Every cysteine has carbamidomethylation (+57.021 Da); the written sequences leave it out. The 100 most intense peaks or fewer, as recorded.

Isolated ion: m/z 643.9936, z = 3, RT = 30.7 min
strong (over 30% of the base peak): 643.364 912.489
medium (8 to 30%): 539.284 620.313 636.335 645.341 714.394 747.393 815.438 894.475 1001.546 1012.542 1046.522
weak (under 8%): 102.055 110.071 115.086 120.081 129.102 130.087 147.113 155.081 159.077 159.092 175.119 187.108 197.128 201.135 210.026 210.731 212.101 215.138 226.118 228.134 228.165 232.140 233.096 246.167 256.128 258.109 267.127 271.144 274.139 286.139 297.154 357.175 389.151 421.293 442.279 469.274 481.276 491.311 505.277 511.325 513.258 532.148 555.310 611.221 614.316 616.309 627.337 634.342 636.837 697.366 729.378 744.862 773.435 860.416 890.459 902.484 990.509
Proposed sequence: AADVGVTGM(+15.99)TVPTASNPLGR, confident
Formula: C80H136N24O29S
Theoretical neutral mass: 1928.9626 Da
Precursor error: -1.9 ppm
Share of listed intensity explained: 36%
Protein match: Plasma membrane ATPase (PMA2, Q93Z22)
Observed mass: 1928.959 Da
Order taken from the database: A2-D3, G5-T7, G8-V11, A14-N16, P17-L18
Fragment annotation: y1 175.119 | y2 232.140 | y4 442.279 | y7 714.394 | y8 815.438 | y9 912.489 | y19(3+) 620.313 | b3 258.109 | b4 357.175 | b7 614.316 | y7-17 697.366 | y9-18 894.475 | a2 115.086 | int. TG 159.077 | int. VP 197.128 | int. NP 212.101 | int. ADV 286.139

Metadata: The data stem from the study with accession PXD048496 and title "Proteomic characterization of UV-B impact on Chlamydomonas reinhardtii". The analysed material came from Chlamydomonas reinhardtii. Recorded for this sample: material: cells, membrane-enriched pellet; treatment: UV-B; time: 16 h; medium: High Salt Medium. Enzymatic digestion was performed using trypsin. What were the spectra measured on? Q Exactive HF.